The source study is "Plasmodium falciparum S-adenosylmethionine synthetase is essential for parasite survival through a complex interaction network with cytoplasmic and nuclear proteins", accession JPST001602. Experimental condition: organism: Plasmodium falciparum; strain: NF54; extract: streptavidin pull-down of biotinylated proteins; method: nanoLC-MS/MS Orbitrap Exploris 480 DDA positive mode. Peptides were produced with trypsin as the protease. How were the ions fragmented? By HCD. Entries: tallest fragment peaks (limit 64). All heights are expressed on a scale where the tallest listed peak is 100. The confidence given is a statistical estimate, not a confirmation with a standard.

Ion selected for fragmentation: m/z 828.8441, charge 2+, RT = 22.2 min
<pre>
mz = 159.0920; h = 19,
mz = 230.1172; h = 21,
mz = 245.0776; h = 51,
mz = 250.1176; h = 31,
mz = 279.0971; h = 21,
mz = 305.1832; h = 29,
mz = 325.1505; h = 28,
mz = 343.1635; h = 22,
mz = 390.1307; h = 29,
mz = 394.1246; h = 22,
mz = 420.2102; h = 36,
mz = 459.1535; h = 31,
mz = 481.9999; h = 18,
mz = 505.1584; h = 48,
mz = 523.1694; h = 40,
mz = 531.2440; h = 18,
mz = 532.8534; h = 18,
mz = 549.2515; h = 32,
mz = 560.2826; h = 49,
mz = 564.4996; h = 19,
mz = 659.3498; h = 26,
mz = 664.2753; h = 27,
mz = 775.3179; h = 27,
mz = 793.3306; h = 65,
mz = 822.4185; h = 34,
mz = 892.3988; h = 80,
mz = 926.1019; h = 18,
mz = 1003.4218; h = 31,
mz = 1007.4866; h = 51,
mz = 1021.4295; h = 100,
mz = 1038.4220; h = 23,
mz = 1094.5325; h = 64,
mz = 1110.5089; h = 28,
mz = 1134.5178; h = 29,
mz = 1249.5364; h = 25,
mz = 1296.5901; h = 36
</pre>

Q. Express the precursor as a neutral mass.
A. Using (m/z − 1.00728) × 2, the mass is 1655.674 Da.

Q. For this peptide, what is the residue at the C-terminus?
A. Lysine (K).

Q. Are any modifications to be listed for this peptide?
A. Yes: deamidation on N11.

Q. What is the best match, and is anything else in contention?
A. EDYDIEVEDEN[Deamidated]GTK (confident, 99%)

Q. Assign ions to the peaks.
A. b2 = 245.0776 | internal DY = 279.0971 | y3 = 305.1832 | b3-H2O = 390.1307 | internal DYD = 394.1246 | y4 = 420.2102 | b4-H2O = 505.1584 | b4 = 523.1694 | y5-H2O = 531.2440 | y5 = 549.2515 | y6 = 664.2753 | y7-H2O = 775.3179 | y7 = 793.3306 | y8 = 892.3988 | y9-H2O = 1003.4218 | y9 = 1021.4295 | y10 = 1134.5178 | y11 = 1249.5364